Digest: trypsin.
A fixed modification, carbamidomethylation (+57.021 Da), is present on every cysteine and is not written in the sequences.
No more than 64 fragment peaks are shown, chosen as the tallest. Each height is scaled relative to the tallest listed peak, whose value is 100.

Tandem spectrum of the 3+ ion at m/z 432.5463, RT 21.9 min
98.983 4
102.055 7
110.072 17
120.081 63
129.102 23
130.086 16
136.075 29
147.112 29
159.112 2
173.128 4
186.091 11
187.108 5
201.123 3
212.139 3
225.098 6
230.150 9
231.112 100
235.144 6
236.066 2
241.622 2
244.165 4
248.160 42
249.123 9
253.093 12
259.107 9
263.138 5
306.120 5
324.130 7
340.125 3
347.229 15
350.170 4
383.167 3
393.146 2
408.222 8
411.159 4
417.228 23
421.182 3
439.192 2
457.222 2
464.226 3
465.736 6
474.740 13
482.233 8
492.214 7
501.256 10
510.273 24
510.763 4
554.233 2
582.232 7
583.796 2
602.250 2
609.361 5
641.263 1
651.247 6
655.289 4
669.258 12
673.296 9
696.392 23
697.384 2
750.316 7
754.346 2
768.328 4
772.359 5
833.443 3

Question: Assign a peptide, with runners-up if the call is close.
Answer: EFADHSVYVTK
ID confidence: 99%

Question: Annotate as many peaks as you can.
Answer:
m/z 147.112: y1
m/z 248.160: y2
m/z 347.229: y3
m/z 609.361: y5
m/z 696.392: y6
m/z 833.443: y7
m/z 417.228: y7^2+
m/z 474.740: y8^2+
m/z 583.796: y10^2+
m/z 129.102: y1-18
m/z 130.086: y1-17
m/z 230.150: y2-18
m/z 408.222: y7-18^2+
m/z 465.736: y8-18^2+
m/z 501.256: y9-18^2+
m/z 259.107: b2-18
m/z 582.232: b5-18
m/z 669.258: b6-18
m/z 768.328: b7-18
m/z 102.055: a1
m/z 249.123: a2
m/z 159.112: internal SV-28
m/z 173.128: internal VT-28
m/z 187.108: internal SV
m/z 201.123: internal VT
m/z 225.098: internal HS
m/z 235.144: internal VY-28
m/z 253.093: internal DH
m/z 263.138: internal VY
m/z 324.130: internal ADH
m/z 340.125: internal DHS
m/z 350.170: internal SVY
m/z 411.159: internal ADHS
m/z 439.192: internal DHSV
m/z 110.072: imm H
m/z 120.081: imm F
m/z 136.075: imm Y

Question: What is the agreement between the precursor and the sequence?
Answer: Calculation gives m/z 432.5471, hence an error of -1.8 ppm.